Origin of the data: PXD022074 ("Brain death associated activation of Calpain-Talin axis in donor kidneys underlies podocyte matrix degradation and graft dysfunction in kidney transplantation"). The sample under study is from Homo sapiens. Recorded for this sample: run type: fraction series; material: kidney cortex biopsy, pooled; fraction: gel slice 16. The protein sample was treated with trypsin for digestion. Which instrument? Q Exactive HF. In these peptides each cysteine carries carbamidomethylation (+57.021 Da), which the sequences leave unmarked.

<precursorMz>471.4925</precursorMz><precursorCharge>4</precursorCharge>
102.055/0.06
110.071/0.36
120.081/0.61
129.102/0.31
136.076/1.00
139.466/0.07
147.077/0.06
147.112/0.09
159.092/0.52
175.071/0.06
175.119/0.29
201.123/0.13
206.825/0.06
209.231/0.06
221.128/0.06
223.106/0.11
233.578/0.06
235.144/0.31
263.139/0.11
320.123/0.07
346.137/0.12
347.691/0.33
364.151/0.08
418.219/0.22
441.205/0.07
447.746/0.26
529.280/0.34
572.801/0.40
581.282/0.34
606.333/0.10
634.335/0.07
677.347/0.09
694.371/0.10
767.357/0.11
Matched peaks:
mz,ion
136.08,Y immonium
120.08,F immonium
572.80,y9^2
110.07,H immonium
529.28,y8^2
347.69,y5^2
235.14,a2
175.12,y1
447.75,y7^2
201.12,int. IS
346.14,int. FTD-H2O
263.14,b2
694.37,y5
677.35,y5-NH3
364.15,int. FTD
102.06,E immonium
Assignment: YVFTDISYSIPHRER [0.90]
Formula: C86H127N23O25 | Mass error: +1.9 ppm | Matched intensity: 65% | Cleavages seen: 6 of 14 | Source protein: Small ribosomal subunit protein mS22 (MRPS22, P82650) | Species: Homo sapiens | Observed mass: 1881.941 Da | Order taken from the database: Y1-V2, F3-I6, S9-I10, P11-E14